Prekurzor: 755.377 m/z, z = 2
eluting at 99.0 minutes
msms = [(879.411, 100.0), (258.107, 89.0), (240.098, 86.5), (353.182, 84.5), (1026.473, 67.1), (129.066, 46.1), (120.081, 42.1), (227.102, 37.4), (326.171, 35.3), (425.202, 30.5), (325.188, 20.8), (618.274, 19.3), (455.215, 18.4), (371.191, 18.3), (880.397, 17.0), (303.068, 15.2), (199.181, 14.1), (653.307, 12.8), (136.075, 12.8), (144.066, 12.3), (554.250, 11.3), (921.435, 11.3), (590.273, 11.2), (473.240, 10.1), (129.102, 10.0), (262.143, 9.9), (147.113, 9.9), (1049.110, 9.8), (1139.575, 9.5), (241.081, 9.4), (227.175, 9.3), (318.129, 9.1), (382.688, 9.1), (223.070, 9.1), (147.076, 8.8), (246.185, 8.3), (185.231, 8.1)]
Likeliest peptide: EQLIFPEVEYDK
Probability: 0.99
Mods: none
Molecular formula: C70H104N14O23
Calculated monoisotopic mass: 1508.7399 Da
Matched intensity: 79%
Backbone bonds with an ion: 9 of 11
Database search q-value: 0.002
Neutral mass: 1508.739 Da
Order not fixed by the main ion series: E1-Q2, P6-E7
Assigned peaks: {"120.08": "immonium F", "129.10": "y1-H2O", "136.08": "immonium Y", "147.11": "y1", "199.18": "int(LI-CO)", "227.10": "int(PE)", "227.18": "int(LI)", "240.10": "b2-H2O", "241.08": "b2-NH3", "258.11": "b2", "262.14": "y2", "326.17": "int(PEV)", "353.18": "b3-H2O", "371.19": "b3", "425.20": "y3", "455.22": "int(PEVE)", "473.24": "int(FPEV)", "554.25": "y4", "618.27": "int(PEVEY)", "653.31": "y5", "879.41": "y7", "1026.47": "y8", "1139.58": "y9"}

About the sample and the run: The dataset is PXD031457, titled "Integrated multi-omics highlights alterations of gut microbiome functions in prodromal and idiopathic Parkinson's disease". Sample conditions: organism: human gut metagenome; material: feces; clinical group: idiopathic REM sleep behaviour disorder. Enzyme used for proteolysis: trypsin. Spectrometer: Q Exactive HF.